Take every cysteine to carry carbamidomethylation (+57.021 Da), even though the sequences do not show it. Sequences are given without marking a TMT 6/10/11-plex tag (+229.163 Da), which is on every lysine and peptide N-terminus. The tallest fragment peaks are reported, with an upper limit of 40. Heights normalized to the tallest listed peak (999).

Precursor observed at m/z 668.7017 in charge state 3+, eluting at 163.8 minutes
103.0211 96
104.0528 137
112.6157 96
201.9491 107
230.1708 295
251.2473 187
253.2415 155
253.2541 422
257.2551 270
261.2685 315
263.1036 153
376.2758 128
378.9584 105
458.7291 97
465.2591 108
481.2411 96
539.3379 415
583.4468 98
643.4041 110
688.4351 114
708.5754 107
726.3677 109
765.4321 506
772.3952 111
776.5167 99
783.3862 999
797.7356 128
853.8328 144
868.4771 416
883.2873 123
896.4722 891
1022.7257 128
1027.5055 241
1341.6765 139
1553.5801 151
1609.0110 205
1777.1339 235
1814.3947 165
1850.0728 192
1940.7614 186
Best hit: GFYEGIMIVPEYK (99%)
PTMs: only the fixed ones | Chemical formula: C90[13C]8H148N16[15N]2O24S | Matched intensity: 47% | Organism: Mytilus galloprovincialis
Annotated peaks:
103.0211 96 unassigned
104.0528 137 imm. M
112.6157 96 unassigned
201.9491 107 unassigned
230.1708 295 whole tag
251.2473 187 unassigned
253.2415 155 unassigned
253.2541 422 unassigned
257.2551 270 unassigned
261.2685 315 unassigned
263.1036 153 unassigned
376.2758 128 y1
378.9584 105 unassigned
458.7291 97 unassigned
465.2591 108 unassigned
481.2411 96 unassigned
539.3379 415 y2
583.4468 98 unassigned
643.4041 110 unassigned
688.4351 114 unassigned
708.5754 107 unassigned
726.3677 109 b4
765.4321 506 y4
772.3952 111 unassigned
776.5167 99 unassigned
783.3862 999 b5
797.7356 128 unassigned
853.8328 144 unassigned
868.4771 416 a6
883.2873 123 unassigned
896.4722 891 b6
1022.7257 128 unassigned
1027.5055 241 b7
1341.6765 139 unassigned
1553.5801 151 unassigned
1609.0110 205 unassigned
1777.1339 235 unassigned
1814.3947 165 unassigned
1850.0728 192 unassigned
1940.7614 186 unassigned

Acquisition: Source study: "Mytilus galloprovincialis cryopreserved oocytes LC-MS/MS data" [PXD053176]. The sample analysed here came from Mytilus galloprovincialis. Conditions of this sample: material: oocytes; multiplexed conditions: seawater control, DMSO 1.5 M, ethylene glycol 1.5 M, each cryoprotectant with flash freezing or monitored slow freezing; fraction: 6. The protein sample was treated with trypsin for digestion. Source instrument: LTQ Orbitrap Elite.